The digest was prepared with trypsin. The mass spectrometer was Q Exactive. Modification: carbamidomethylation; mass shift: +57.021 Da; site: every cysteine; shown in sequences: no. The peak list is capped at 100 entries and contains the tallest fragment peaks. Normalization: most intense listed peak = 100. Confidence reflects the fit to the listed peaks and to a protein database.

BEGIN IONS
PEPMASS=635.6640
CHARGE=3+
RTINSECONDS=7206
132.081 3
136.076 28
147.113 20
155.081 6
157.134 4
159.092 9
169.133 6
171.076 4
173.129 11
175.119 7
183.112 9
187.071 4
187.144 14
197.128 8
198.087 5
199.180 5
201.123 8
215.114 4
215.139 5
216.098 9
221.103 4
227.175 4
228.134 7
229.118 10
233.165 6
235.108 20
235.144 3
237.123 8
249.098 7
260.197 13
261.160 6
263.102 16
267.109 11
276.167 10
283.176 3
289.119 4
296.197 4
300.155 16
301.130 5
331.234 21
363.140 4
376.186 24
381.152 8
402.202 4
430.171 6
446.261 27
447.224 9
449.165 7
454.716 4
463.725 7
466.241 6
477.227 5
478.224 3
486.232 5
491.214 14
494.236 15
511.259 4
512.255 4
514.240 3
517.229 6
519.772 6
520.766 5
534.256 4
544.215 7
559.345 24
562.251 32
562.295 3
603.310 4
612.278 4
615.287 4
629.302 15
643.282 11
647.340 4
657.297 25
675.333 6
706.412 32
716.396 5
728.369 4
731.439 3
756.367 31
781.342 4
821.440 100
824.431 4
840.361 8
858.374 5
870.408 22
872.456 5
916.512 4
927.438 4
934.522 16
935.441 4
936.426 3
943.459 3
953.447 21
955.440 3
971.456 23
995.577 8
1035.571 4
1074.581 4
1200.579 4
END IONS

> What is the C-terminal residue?
Lysine [K].

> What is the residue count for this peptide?
16 residues.

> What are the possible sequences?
{"LNEHYVNTLDFLDAIK": "very strong"}

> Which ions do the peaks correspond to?
* 136.076 = immonium Y
* 147.113 = y1
* 187.071 = internal-DA
* 187.144 = internal-TL-CO
* 197.128 = internal-TL-H2O
* 198.087 = internal-NT-H2O
* 201.123 = internal-LD-CO
* 215.139 = internal-TL
* 216.098 = internal-NT
* 228.134 = b2
* 229.118 = internal-LD
* 233.165 = internal-FL-CO
* 235.108 = internal-DF-CO
* 249.098 = internal-EH-H2O
* 260.197 = y2
* 261.160 = internal-FL
* 263.102 = internal-DF
* 267.109 = internal-EH
* 300.155 = internal-LDA
* 301.130 = internal-HY
* 331.234 = y3
* 363.140 = internal-NEH-H2O
* 376.186 = internal-LDF
* 381.152 = internal-NEH
* 430.171 = internal-EHY
* 446.261 = y4
* 447.224 = internal-FLDA
* 466.241 = a4
* 477.227 = b8-H2O²⁺
* 486.232 = b8²⁺
* 491.214 = internal-DFLD
* 494.236 = b4
* 514.240 = internal-HYVN
* 534.256 = b9-NH3²⁺
* 544.215 = internal-NEHY
* 559.345 = y5
* 629.302 = a5
* 657.297 = b5
* 706.412 = y6
* 728.369 = a6
* 756.367 = b6
* 821.440 = y7
* 870.408 = b7
* 916.512 = y8-H2O
* 934.522 = y8
* 943.459 = a8
* 953.447 = b8-H2O
* 971.456 = b8
* 1035.571 = y9

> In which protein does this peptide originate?
Isocitrate dehydrogenase [NADP] (LOC127351665, A0A8P4KP57), residues 430 to 445.

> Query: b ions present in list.
b2, b4, b5, b6, b7 and b8.

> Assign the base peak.
The peak at m/z 821.440 is y7: the last 7 residues (DFLDAIK), charge 1+.

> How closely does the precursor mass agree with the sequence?
Using the theoretical m/z of 635.6633, one obtains an error of +1.1 ppm.